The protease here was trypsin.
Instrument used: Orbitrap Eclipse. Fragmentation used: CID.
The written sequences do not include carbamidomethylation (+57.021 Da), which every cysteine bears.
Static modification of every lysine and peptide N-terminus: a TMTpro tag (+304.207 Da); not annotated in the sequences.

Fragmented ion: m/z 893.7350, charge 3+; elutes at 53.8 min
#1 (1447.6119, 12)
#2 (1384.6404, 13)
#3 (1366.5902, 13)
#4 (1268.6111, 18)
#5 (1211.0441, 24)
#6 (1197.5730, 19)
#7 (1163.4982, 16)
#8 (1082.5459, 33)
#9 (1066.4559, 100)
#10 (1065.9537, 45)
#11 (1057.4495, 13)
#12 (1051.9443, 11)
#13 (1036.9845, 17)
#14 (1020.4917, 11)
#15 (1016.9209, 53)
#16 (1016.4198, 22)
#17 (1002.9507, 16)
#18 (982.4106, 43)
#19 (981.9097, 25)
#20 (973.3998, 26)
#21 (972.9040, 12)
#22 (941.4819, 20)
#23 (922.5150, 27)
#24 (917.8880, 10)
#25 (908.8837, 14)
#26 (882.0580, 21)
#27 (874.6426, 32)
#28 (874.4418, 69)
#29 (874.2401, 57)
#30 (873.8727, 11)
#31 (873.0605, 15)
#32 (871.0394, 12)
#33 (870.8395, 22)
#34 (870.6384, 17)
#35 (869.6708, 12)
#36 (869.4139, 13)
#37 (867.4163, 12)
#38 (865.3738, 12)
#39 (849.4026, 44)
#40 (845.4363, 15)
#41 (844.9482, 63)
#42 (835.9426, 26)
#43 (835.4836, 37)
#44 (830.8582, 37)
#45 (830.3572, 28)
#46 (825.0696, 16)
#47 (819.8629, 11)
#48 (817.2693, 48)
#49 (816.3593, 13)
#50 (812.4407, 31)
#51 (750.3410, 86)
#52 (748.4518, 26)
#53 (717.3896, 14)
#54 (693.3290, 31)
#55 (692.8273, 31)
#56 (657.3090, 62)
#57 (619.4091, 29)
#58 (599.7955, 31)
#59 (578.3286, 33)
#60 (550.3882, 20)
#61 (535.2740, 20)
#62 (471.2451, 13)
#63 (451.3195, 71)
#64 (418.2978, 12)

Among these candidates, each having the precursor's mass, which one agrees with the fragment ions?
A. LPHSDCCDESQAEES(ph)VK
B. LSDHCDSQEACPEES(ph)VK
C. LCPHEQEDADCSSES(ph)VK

C, namely LCPHEQEDADCSSES(ph)VK. Matched fragment ions of the b and y series: 5 for A, 5 for B and 19 for C.

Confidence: 99%
Peaks accounted for: 418.2978: b1; 451.3195: y1; 471.2451: b5^2; 535.2740: b6^2; 550.3882: y2; 578.3286: b2; 599.7955: b7^2; 619.4091: y3-H3PO4; 657.3090: b8^2; 692.8273: b9^2; 693.3290: b9^2+i; 717.3896: y3; 748.4518: y4-H3PO4; 750.3410: b10^2; 812.4407: b4; 830.3572: b11^2; 830.8582: b11^2+i; 835.4836: y5-H3PO4; 873.8727: b12^2; 922.5150: y6-H3PO4; 941.4819: b5; 972.9040: b14-H2O^2; 973.3998: b14-NH3^2; 981.9097: b14^2; 982.4106: b14^2+i; 1016.4198: b15-H3PO4^2; 1020.4917: y6; 1065.9537: b16-H3PO4^2; 1066.4559: b16-H3PO4^2+i; 1082.5459: y7-H3PO4; 1163.4982: y7-NH3; 1197.5730: y8-H3PO4; 1268.6111: y9-H3PO4; 1366.5902: y9; 1384.6404: b9